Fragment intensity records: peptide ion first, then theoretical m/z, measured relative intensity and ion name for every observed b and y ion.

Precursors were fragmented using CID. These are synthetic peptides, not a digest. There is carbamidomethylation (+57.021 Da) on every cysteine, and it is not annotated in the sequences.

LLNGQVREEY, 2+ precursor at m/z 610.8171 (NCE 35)
182.081 (6) = y(1)
227.175 (19) = b(2)
311.124 (2) = y(2)
341.218 (9) = b(3)
348.172 (1) = y(5)(2+)
391.238 (1) = b(7)(2+)
398.240 (5) = b(4)
412.201 (1) = y(6)(2+)
440.166 (3) = y(3)
455.759 (3) = b(8)(2+)
497.733 (44) = y(8)(2+)
520.280 (100) = b(9)(2+)
526.298 (11) = b(5)
554.275 (8) = y(9)(2+)
596.267 (45) = y(4)
625.367 (11) = b(6)
695.336 (32) = y(5)
781.468 (12) = b(7)
823.394 (13) = y(6)
880.416 (33) = y(7)
910.510 (14) = b(8)
994.459 (90) = y(8)
1039.553 (16) = b(9)
1107.543 (3) = y(9)

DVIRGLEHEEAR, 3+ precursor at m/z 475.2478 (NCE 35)
175.119 (9) = y(1)
188.103 (3) = y(3)(2+)
215.103 (7) = b(2)
242.648 (1) = b(4)(2+)
246.156 (46) = y(2)
271.158 (1) = b(5)(2+)
321.154 (67) = y(5)(2+)
327.700 (1) = b(6)(2+)
328.187 (2) = b(3)
375.199 (41) = y(3)
385.675 (3) = y(6)(2+)
392.222 (2) = b(7)(2+)
442.217 (2) = y(7)(2+)
460.751 (83) = b(8)(2+)
470.728 (2) = y(8)(2+)
484.288 (3) = b(4)
504.241 (97) = y(4)
525.272 (44) = b(9)(2+)
541.309 (9) = b(5)
548.778 (15) = y(9)(2+)
589.794 (62) = b(10)(2+)
605.320 (100) = y(10)(2+)
625.312 (10) = b(11)(2+)
641.300 (29) = y(5)
654.393 (16) = b(6)
770.343 (5) = y(6)
783.436 (61) = b(7)
920.495 (3) = b(8)
940.448 (1) = y(8)

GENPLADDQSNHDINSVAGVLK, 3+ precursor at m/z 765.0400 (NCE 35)
244.166 (1) = y(5)(2+)
260.197 (1) = y(2)
301.114 (3) = b(3)
337.216 (1) = y(7)(2+)
359.265 (1) = y(3)
394.237 (1) = y(8)(2+)
398.167 (1) = b(4)
416.287 (1) = y(4)
487.324 (3) = y(5)
508.293 (1) = y(10)(2+)
511.251 (3) = b(5)
576.822 (1) = y(11)(2+)
582.288 (5) = b(6)
586.392 (1) = y(6)
633.844 (7) = y(12)(2+)
639.771 (2) = b(12)(2+)
673.424 (4) = y(7)
677.360 (3) = y(13)(2+)
697.284 (10) = b(13)(2+)
697.315 (10) = b(7)
741.389 (5) = y(14)(2+)
753.826 (11) = b(14)(2+)
787.467 (6) = y(8)
798.902 (8) = y(15)(2+)
810.848 (2) = b(15)(2+)
812.342 (1) = b(8)
856.416 (32) = y(16)(2+)
891.935 (37) = y(17)(2+)
900.551 (1) = y(9)
903.898 (1) = b(17)(2+)
939.417 (1) = b(18)(2+)
940.401 (1) = b(9)
967.927 (1) = b(19)(2+)
997.003 (100) = y(19)(2+)
1015.578 (2) = y(10)
1027.433 (1) = b(10)
1054.024 (21) = y(20)(2+)
1074.004 (1) = b(21)(2+)
1152.637 (1) = y(11)

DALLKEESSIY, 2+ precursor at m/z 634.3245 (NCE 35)
182.081 (9) = y(1)
187.071 (2) = b(2)
271.171 (1) = b(5)(2+)
295.165 (12) = y(2)
300.155 (21) = b(3)
382.197 (4) = y(3)
400.213 (1) = b(7)(2+)
413.239 (21) = b(4)
428.208 (1) = y(7)(2+)
443.729 (1) = b(8)(2+)
484.750 (1) = y(8)(2+)
487.245 (19) = b(9)(2+)
543.787 (38) = b(10)(2+)
576.811 (3) = y(10)(2+)
598.272 (5) = y(5)
670.377 (5) = b(6)
727.314 (10) = y(6)
799.420 (40) = b(7)
855.409 (43) = y(7)
886.452 (17) = b(8)
968.494 (30) = y(8)
973.484 (61) = b(9)
1081.578 (4) = y(9)
1086.568 (100) = b(10)
1152.615 (1) = y(10)

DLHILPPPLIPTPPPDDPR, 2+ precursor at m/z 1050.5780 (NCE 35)
366.177 (20) = b(3)
387.199 (2) = y(3)
479.261 (26) = b(4)
496.246 (1) = y(9)(2+)
502.226 (1) = y(4)
552.788 (1) = y(10)(2+)
555.340 (1) = b(10)(2+)
592.345 (51) = b(5)
599.278 (1) = y(5)
609.330 (1) = y(11)(2+)
654.390 (2) = b(12)(2+)
689.398 (5) = b(6)
696.331 (2) = y(6)
706.383 (3) = y(13)(2+)
751.443 (2) = b(14)(2+)
754.909 (4) = y(14)(2+)
786.451 (3) = b(7)
793.384 (10) = y(7)
811.451 (3) = y(15)(2+)
857.482 (3) = b(16)(2+)
867.993 (1) = y(16)(2+)
883.504 (2) = b(8)
914.996 (2) = b(17)(2+)
936.523 (13) = y(17)(2+)
963.522 (3) = b(18)(2+)
991.484 (12) = y(9)
996.588 (3) = b(9)
1104.568 (3) = y(10)
1109.672 (8) = b(10)
1206.724 (1) = b(11)
1217.652 (2) = y(11)
1307.772 (6) = b(12)
1314.705 (3) = y(12)
1404.825 (1) = b(13)
1411.758 (7) = y(13)
1501.878 (1) = b(14)
1508.811 (100) = y(14)
1598.930 (1) = b(15)
1621.895 (8) = y(15)
1713.957 (2) = b(16)
1734.979 (1) = y(16)
1828.984 (14) = b(17)
1872.038 (1) = y(17)
1926.037 (1) = b(18)

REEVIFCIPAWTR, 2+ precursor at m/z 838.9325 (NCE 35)
276.167 (3) = y(2)
286.151 (9) = b(2)
372.214 (1) = y(6)(2+)
415.194 (32) = b(3)
452.229 (1) = y(7)(2+)
462.246 (6) = y(3)
467.726 (1) = b(7)(2+)
514.262 (12) = b(4)
524.268 (1) = b(8)(2+)
533.283 (3) = y(4)
572.795 (2) = b(9)(2+)
582.305 (5) = y(9)(2+)
627.346 (23) = b(5)
630.336 (53) = y(5)
696.361 (1) = y(11)(2+)
701.353 (7) = b(11)(2+)
743.420 (21) = y(6)
751.877 (1) = b(12)(2+)
760.882 (2) = y(12)(2+)
774.414 (22) = b(6)
903.451 (28) = y(7)
934.445 (38) = b(7)
1047.529 (100) = b(8)
1050.519 (59) = y(8)
1144.582 (3) = b(9)
1163.603 (45) = y(9)
1215.619 (49) = b(10)
1262.671 (71) = y(10)
1391.714 (36) = y(11)
1401.698 (19) = b(11)
1502.746 (25) = b(12)
1520.757 (40) = y(12)

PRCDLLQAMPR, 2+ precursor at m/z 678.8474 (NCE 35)
254.161 (11) = b(2)
272.172 (11) = y(2)
321.655 (1) = b(5)(2+)
358.200 (1) = y(6)(2+)
378.197 (1) = b(6)(2+)
403.212 (9) = y(3)
414.192 (3) = b(3)
442.226 (5) = b(7)(2+)
472.255 (1) = y(8)(2+)
474.249 (12) = y(4)
477.745 (9) = b(8)(2+)
529.219 (74) = b(4)
543.265 (2) = b(9)(2+)
552.270 (1) = y(9)(2+)
602.308 (15) = y(5)
630.321 (16) = y(10)(2+)
642.303 (11) = b(5)
715.392 (18) = y(6)
755.387 (7) = b(6)
828.476 (100) = y(7)
883.445 (10) = b(7)
943.503 (13) = y(8)
954.483 (18) = b(8)
1085.523 (44) = b(9)
1103.534 (41) = y(9)
1182.576 (7) = b(10)
1259.635 (1) = y(10)

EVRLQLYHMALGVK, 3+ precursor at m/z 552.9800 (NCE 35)
193.113 (1) = b(3)(2+)
208.647 (1) = y(4)(2+)
229.118 (2) = b(2)
244.166 (3) = y(5)(2+)
246.181 (3) = y(2)
249.655 (1) = b(4)(2+)
303.203 (5) = y(3)
309.686 (1) = y(6)(2+)
313.685 (2) = b(5)(2+)
370.227 (3) = b(6)(2+)
378.215 (40) = y(7)(2+)
385.219 (5) = b(3)
416.287 (7) = y(4)
451.758 (6) = b(7)(2+)
459.747 (15) = y(8)(2+)
487.324 (31) = y(5)
498.303 (9) = b(4)
516.289 (15) = y(9)(2+)
520.288 (43) = b(8)(2+)
580.318 (3) = y(10)(2+)
585.808 (26) = b(9)(2+)
618.364 (68) = y(6)
621.327 (32) = b(10)(2+)
626.362 (18) = b(5)
636.860 (8) = y(11)(2+)
677.869 (20) = b(11)(2+)
706.379 (100) = b(12)(2+)
714.911 (6) = y(12)(2+)
739.446 (39) = b(6)
755.423 (77) = y(7)
755.914 (77) = b(13)(2+)
764.445 (20) = y(13)(2+)
902.509 (48) = b(7)
918.487 (10) = y(8)
1031.571 (2) = y(9)
1039.568 (3) = b(8)
1159.629 (1) = y(10)
1170.609 (1) = b(9)
1241.646 (1) = b(10)
1411.751 (1) = b(12)

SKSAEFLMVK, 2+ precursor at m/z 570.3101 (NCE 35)
216.134 (18) = b(2)
246.181 (3) = y(2)
252.127 (1) = b(5)(2+)
303.166 (3) = b(3)
319.191 (1) = y(5)(2+)
374.203 (2) = b(4)
377.222 (4) = y(3)
382.203 (1) = b(7)(2+)
419.231 (1) = y(7)(2+)
447.723 (1) = b(8)(2+)
462.747 (1) = y(8)(2+)
490.306 (4) = y(4)
497.257 (1) = b(9)(2+)
503.246 (4) = b(5)
526.794 (8) = y(9)(2+)
637.374 (10) = y(5)
650.314 (2) = b(6)
763.398 (4) = b(7)
766.417 (9) = y(6)
837.454 (20) = y(7)
894.439 (7) = b(8)
924.486 (100) = y(8)
993.507 (12) = b(9)
1052.581 (1) = y(9)